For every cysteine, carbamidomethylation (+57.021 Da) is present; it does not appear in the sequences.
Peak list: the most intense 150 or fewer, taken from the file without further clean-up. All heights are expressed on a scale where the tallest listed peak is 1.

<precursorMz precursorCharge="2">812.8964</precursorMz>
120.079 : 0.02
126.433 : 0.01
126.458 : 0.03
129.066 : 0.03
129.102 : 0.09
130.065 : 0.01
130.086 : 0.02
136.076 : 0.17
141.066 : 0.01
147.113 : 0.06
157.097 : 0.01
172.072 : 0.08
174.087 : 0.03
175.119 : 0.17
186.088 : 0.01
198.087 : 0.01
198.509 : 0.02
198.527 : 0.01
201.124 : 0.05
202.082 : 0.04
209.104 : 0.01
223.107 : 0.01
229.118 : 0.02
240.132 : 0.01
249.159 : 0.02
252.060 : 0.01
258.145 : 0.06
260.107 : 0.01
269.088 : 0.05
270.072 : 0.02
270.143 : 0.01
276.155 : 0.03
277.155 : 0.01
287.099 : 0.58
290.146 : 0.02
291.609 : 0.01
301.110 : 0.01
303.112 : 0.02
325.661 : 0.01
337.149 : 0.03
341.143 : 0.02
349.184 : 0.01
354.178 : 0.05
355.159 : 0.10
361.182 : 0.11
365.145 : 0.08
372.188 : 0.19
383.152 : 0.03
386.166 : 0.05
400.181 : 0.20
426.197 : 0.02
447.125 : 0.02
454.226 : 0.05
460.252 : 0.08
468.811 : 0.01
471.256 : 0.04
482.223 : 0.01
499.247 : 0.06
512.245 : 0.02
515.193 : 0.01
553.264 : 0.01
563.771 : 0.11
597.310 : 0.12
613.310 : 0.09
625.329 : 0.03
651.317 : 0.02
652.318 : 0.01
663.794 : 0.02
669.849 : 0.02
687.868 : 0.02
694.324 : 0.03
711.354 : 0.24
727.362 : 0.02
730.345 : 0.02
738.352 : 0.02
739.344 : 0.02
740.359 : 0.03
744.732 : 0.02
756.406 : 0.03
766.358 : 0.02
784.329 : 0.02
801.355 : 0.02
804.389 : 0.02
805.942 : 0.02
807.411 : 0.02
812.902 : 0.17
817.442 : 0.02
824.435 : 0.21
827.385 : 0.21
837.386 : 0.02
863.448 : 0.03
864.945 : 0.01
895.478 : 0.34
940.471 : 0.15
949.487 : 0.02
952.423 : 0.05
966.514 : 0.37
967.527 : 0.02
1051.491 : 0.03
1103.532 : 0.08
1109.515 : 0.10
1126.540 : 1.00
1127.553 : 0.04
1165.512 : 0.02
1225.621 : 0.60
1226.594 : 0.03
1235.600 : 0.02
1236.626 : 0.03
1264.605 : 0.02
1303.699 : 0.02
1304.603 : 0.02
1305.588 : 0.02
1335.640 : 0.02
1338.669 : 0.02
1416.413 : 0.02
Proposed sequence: GNDIVCAAINHVADR, probability 99%
Monoisotopic mass: 1623.7787 Da
Share of listed intensity explained: 67%
Protein: Mandelate racemase/muconate lactonizing enzyme C-terminal domain-containing protein (SMACR_03881, A0A8S8ZP60)
Protein's organism: Sordaria macrospora
Precursor neutral mass: 1623.778 Da
Stretches of unproven order: G1-N2
Labelled peaks: 172.072: b2; 175.119: y1; 201.124: int DI-CO; 229.118: int DI; 260.107: int VC; 269.088: b3-H2O; 270.072: b3-NH3; 287.099: b3; 290.146: y2; 303.112: int CAA; 361.182: y3; 372.188: a4; 383.152: b4-NH3; 400.181: b4; 460.252: y4; 471.256: a5; 482.223: b5-NH3; 499.247: b5; 563.771: y10++; 597.310: y5; 613.310: y11++; 669.849: y12++; 694.324: y6-NH3; 711.354: y6; 727.362: y13++; 784.329: b8-NH3; 801.355: b8; 804.389: parent-NH3++; 807.411: y7-NH3; 824.435: y7; 895.478: y8; 949.487: y9-NH3; 966.514: y9; 1109.515: y10-NH3; 1126.540: y10; 1225.621: y11; 1264.605: b12; 1335.640: b13

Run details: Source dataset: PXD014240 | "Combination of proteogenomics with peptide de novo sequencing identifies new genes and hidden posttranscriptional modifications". The biological material was derived from Sordaria macrospora. Experimental condition: strain: R19027 (wild type); genotype: wild type; genome: PRJNA391581; material: mycelium; time: 7 days; medium: BMM liquid medium; method: trypsin digestion, pH 8. For digestion, trypsin was used.